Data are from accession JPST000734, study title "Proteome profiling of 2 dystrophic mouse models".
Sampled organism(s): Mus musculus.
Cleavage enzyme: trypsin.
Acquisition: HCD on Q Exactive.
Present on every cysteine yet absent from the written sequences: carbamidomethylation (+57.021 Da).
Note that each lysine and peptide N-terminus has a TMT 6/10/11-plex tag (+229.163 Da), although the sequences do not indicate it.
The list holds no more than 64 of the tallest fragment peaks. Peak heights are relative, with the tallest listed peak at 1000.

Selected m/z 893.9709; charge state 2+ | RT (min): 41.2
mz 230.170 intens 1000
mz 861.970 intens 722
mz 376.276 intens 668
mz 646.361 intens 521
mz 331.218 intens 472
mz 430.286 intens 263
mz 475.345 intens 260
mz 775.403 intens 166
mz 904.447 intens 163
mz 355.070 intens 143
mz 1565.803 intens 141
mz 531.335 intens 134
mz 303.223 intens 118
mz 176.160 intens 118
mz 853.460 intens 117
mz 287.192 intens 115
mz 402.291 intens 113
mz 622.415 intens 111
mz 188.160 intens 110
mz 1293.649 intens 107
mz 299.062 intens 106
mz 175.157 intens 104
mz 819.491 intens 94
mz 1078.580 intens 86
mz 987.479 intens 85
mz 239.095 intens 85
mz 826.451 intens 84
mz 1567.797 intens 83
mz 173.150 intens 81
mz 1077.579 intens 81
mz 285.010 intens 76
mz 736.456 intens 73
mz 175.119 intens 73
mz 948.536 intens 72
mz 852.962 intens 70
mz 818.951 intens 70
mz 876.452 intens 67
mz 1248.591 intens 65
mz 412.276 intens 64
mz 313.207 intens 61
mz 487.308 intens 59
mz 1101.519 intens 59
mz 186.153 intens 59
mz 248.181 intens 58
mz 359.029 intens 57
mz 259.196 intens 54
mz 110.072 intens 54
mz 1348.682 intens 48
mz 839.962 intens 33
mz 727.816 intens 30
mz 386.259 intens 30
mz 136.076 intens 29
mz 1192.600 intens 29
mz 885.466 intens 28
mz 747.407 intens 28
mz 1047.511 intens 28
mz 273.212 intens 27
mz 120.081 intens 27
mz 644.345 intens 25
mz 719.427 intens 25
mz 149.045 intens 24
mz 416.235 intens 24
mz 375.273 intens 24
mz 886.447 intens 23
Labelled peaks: immonium F at 120.081 | whole tag at 230.170 | a1+ at 303.223 | b1+ at 331.218 | y1+ at 376.276 | a2+ at 402.291 | b2-H2O+ at 412.276 | b2+ at 430.286 | y2+ at 475.345 | b3+ at 531.335 | y3+ at 622.415 | b4+ at 646.361 | y4-NH3+ at 719.427 | y4+ at 736.456 | a5+ at 747.407 | b5+ at 775.403 | y5-CH4SO+ at 819.491 | precursor-CH4SO++ at 861.970 | a6+ at 876.452 | b6+ at 904.447 | y6-CH4SO+ at 948.536 | b7-CH4SO+ at 987.479 | y7-CH4SO+ at 1077.579 | y7-CH4SO+ 13C at 1078.580 | y8-CH4SO+ at 1192.600 | b9-CH4SO+ at 1248.591 | y9-CH4SO+ at 1293.649
Top hit: TVTDEEM(ox)NFVK
Match probability: 99%
PTMs: oxidation on M7 | Monoisotopic mass: 1785.9224 Da | Error: +2.7 ppm | Share of listed intensity explained: 70% | Bonds covered: 10 of 10 | From protein: Ubiquitin carboxyl-terminal hydrolase 28 (Usp28, Q5I043) | Protein positions: 537-547 | Protein's organism: Mus musculus | Neutral mass: 1785.927 Da